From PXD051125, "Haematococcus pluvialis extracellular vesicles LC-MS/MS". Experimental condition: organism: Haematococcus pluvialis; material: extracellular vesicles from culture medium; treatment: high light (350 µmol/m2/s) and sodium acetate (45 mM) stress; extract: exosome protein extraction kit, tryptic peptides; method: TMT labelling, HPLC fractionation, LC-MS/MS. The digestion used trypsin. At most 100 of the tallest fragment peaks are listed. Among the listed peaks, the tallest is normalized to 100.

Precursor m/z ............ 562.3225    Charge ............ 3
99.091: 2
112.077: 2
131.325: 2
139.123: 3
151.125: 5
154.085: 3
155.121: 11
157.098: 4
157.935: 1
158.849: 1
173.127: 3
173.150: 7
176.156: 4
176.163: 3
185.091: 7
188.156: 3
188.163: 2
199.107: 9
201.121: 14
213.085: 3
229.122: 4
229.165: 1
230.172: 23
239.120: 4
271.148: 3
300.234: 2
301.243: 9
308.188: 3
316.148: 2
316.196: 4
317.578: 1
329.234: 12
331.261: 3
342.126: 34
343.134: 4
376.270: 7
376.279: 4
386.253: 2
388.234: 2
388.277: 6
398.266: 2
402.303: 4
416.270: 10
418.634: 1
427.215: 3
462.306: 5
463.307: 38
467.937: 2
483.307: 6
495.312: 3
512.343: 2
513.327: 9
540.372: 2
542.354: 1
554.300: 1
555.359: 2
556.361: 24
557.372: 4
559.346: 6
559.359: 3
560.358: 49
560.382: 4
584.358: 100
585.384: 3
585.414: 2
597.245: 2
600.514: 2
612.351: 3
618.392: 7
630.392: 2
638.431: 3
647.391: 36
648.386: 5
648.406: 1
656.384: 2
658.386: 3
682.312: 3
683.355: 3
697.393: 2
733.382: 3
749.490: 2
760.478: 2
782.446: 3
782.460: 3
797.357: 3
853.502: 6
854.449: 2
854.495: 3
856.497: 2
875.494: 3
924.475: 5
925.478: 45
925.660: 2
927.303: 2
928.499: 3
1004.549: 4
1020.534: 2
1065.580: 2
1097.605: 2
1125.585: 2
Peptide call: (tmt)-VSPAPEDLSPSK(tmt) [secure]
Elemental formula: C69[13C]8H127N15[15N]2O24; Precursor error: +0.5 ppm; Matched intensity: 66%; Precursor neutral mass: 1683.946 Da; Order taken from the database: none
Fragment matches: 157.098 (int SP-CO); 173.127 (int LS-CO); 185.091 (int SP); 201.121 (int LS); 230.172 (intact tag); 301.243 (a(1)); 316.148 (int DLS); 329.234 (b(1)); 342.126 (int PED); 376.279 (y(1)); 388.277 (a(2)); 398.266 (b(2)-H2O); 416.270 (b(2)); 463.307 (y(2)); 495.312 (b(3)-H2O); 513.327 (b(3)); 542.354 (y(3)-H2O); 556.361 (a(4)); 560.358 (y(3)); 584.358 (b(4)); 647.391 (y(4)); 760.478 (y(5)); 875.494 (y(6)); 925.478 (b(7)); 1004.549 (y(7)); 1097.605 (a(9)); 1125.585 (b(9))